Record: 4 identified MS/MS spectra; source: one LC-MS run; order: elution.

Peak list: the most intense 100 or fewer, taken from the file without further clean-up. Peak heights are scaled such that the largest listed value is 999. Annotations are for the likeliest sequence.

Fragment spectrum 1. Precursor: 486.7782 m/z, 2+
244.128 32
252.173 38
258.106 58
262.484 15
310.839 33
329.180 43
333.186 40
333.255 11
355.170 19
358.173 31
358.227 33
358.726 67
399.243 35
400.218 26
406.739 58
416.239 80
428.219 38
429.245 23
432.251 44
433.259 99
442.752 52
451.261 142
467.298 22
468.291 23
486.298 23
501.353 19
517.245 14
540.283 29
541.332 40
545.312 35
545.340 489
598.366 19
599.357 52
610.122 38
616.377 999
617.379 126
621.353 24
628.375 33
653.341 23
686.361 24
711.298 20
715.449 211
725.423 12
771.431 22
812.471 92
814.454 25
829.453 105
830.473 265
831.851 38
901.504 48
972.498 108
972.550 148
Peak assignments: b3 at 258.106, y6^2 at 358.227, a5 at 400.218, y7-18^2 at 406.739, b5 at 428.219, y3 at 432.251, y8-17^2 at 442.752, y8^2 at 451.261, y4 at 545.340, y5-18 at 598.366, y5-17 at 599.357, y5 at 616.377, y5 M+1 at 617.379, y6 at 715.449, y7-18 at 812.471, y7 at 830.473, y8 at 901.504, precursor at 972.550
Best candidate: AADVALKER [confident, 99%]
Bond coverage: 6 of 8

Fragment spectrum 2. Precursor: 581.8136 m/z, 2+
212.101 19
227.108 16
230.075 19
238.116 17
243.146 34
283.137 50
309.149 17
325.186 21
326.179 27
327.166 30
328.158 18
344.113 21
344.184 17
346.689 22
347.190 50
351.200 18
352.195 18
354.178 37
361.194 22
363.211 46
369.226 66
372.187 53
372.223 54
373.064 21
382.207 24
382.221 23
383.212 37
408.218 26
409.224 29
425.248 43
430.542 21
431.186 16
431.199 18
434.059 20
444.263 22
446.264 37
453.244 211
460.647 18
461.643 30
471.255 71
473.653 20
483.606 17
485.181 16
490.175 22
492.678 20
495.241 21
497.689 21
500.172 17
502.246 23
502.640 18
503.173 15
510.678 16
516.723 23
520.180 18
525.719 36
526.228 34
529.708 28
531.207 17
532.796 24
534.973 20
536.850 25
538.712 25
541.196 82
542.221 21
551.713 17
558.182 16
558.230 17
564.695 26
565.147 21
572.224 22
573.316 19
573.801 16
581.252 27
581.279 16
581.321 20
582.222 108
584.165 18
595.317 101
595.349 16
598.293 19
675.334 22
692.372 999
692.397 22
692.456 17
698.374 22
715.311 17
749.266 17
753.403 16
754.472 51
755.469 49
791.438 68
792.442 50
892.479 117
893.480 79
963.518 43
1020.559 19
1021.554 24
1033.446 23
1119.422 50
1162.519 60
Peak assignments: y6^2 at 346.689, y3-17 at 352.195, b5-18 at 354.178, y3 at 369.226, b5 at 372.187, b6-18 at 453.244, b6 at 471.255, y5 at 595.317, y6 at 692.372, y7 at 791.438, y7 M+1 at 792.442, y8 at 892.479, y8 M+1 at 893.480, y9 at 963.518
Best candidate: AAGATVPPEPPR [confident, 99%]
Bond coverage: 6 of 11

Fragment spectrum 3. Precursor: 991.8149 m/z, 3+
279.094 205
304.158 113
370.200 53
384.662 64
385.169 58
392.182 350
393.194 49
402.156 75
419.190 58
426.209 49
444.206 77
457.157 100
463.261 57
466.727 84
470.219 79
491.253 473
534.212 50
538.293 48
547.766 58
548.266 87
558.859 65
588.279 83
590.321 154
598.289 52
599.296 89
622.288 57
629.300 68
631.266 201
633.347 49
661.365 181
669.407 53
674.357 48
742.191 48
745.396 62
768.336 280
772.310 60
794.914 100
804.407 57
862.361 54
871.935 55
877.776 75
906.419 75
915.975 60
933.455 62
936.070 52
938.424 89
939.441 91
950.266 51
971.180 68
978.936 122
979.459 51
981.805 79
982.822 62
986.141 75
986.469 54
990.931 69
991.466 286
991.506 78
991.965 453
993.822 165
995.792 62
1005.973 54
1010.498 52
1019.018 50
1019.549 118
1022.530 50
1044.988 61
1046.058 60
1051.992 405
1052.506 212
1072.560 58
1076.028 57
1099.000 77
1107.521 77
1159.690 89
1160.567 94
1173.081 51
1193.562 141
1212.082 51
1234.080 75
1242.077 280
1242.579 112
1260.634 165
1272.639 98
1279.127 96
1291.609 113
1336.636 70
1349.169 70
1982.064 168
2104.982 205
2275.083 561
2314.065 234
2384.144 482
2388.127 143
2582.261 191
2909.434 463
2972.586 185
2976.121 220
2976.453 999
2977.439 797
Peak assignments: b2 at 279.094, y2 at 304.158, y6^2 at 384.662, b3 at 392.182, y3-17 at 402.156, y3 at 419.190, internal PDDE at 457.157, b4 at 491.253, y4 at 534.212, y10^2 at 547.766, b5 at 590.321, y11^2 at 598.289, y5 at 631.266, b6 at 661.365, y6 at 768.336, b14-18^2 at 794.914, y8 at 938.424, precursor-17^3 at 986.141, precursor-17^3 M+1 at 986.469, b9 at 1019.549, b23-17^2 at 1212.082, y23^2 at 1242.077, y23^2 M+1 at 1242.579, y24^2 at 1291.609, y22 at 2384.144, y24 at 2582.261
Best candidate: DYIVVATTRPETM(ox)LGDTGVAVHPDDER [confident, 99%]
Bond coverage: 14 of 26

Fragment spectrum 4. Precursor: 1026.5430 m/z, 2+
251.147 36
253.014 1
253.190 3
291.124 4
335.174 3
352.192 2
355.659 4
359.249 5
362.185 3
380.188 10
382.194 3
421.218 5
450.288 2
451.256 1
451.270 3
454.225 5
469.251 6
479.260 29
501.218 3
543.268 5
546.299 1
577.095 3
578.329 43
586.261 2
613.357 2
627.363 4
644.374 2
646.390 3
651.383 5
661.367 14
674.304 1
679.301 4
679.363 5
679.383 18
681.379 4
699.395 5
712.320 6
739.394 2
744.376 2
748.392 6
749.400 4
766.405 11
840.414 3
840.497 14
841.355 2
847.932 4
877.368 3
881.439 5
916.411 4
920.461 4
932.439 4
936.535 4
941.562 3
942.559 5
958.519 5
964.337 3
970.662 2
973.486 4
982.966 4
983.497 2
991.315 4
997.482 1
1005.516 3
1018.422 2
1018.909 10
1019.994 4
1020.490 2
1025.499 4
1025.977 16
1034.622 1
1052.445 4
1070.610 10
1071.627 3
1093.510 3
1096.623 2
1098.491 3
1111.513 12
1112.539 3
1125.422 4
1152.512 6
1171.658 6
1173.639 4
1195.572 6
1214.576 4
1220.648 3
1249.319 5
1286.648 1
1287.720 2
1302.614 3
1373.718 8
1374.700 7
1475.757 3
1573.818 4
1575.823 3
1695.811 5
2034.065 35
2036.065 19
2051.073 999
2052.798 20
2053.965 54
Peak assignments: b2 at 251.147, a3 at 352.192, b3-18 at 362.185, b3 at 380.188, b4 at 479.260, b5 at 578.329, y5-17 at 627.363, y5 at 644.374, b6-18 at 661.367, b6 at 679.383, b7-18 at 748.392, b7-18 M+1 at 749.400, b7 at 766.405, y7 at 840.497, b8 at 881.439, y8 at 941.562, y9 at 1070.610, b10-18 at 1093.510, b10 at 1111.513, y10 at 1171.658, y11 at 1286.648, y12 at 1373.718, y14 at 1573.818
Best candidate: HLEVVTSDTETPVWVALR [probable, 90%]
Bond coverage: 11 of 17

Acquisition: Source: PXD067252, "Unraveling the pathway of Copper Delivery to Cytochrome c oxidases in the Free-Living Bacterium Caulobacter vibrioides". The analysed material came from Caulobacter vibrioides NA1000. Recorded for this sample: strain: NA1000; material: whole cells. Peptides were generated by digestion with trypsin. The mass spectrometer was timsTOF Pro.